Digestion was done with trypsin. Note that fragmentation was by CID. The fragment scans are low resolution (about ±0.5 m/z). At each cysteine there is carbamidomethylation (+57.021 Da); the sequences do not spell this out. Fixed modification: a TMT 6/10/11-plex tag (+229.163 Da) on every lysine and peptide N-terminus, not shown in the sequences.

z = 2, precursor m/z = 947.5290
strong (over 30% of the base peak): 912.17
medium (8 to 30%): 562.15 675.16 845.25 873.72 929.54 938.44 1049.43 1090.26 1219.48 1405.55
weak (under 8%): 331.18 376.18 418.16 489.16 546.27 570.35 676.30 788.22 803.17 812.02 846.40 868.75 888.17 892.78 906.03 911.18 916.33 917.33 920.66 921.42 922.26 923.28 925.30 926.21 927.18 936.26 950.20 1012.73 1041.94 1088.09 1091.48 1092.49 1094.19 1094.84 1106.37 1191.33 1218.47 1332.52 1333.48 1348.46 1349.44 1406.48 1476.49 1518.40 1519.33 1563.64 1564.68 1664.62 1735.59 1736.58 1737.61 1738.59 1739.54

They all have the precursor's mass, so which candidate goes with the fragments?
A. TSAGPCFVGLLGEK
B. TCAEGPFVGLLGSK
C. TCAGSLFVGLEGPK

A - TSAGPCFVGLLGEK. Counting the matched b and y ions gives 21 for A, 10 for B and 6 for C.

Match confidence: confident, 99%
Labelled peaks:
y1 376.18
y3 562.15
y4 675.16
y5 788.22
y6 845.25
y10 1348.46
y11 1405.55
y12 1476.49
y13 1563.64
b1 331.18
b2 418.16
b3 489.16
b6 803.17
b7 950.20
b8 1049.43
b9 1106.37
b10 1219.48
b11 1332.52
a7 922.26
precursor-H2O 2+ 938.44
y4 iso1 676.30
y6 iso1 846.40
b11 iso1 1333.48
y10 iso1 1349.44
y11 iso1 1406.48
y13 iso1 1564.68